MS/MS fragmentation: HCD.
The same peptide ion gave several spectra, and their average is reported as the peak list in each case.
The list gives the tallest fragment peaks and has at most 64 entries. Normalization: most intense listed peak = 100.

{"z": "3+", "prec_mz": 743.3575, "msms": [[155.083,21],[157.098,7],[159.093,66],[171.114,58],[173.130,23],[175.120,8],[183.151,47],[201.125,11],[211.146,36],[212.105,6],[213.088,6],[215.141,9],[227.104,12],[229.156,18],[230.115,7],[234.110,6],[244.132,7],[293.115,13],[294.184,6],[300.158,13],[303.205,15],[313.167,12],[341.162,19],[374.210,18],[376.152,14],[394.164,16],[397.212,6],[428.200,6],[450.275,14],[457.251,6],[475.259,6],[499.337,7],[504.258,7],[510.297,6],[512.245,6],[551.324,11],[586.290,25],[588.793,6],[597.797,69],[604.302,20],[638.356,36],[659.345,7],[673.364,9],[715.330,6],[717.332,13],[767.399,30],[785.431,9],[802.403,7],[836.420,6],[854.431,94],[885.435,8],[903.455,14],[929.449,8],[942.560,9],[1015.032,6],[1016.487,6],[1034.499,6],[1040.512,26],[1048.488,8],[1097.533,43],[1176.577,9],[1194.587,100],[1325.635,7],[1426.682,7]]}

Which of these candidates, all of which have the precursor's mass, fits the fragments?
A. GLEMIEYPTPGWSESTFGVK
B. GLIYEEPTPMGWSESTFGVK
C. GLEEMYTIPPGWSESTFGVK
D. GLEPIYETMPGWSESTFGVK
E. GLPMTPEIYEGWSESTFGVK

D, sequence GLEPIYETMPGWSESTFGVK.

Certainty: 99%
Fragment assignments: 155.083 internal PG, 157.098 internal GV, 159.093 imm W, 171.114 b2, 183.151 internal PI-CO, 211.146 internal PI, 227.104 internal EP, 229.156 y2-NH3, 293.115 internal YE, 300.158 b3, 303.205 y3, 341.162 internal PGW, 374.210 internal PIY, 376.152 internal YET-H2O, 394.164 internal YET, 397.212 b4, 428.200 internal PGWS, 450.275 y4, 510.297 b5, 512.245 y9-NH3^2+, 551.324 y5, 588.793 y11-H2O^2+, 597.797 y11^2+, 604.302 internal PIYET, 638.356 y6, 673.364 b6, 767.399 y7, 802.403 b7, 836.420 y8-H2O, 854.431 y8, 885.435 b8-H2O, 903.455 b8, 1016.487 b9-H2O, 1034.499 b9, 1040.512 y9, 1097.533 y10, 1176.577 y11-H2O, 1194.587 y11, 1325.635 y12, 1426.682 y13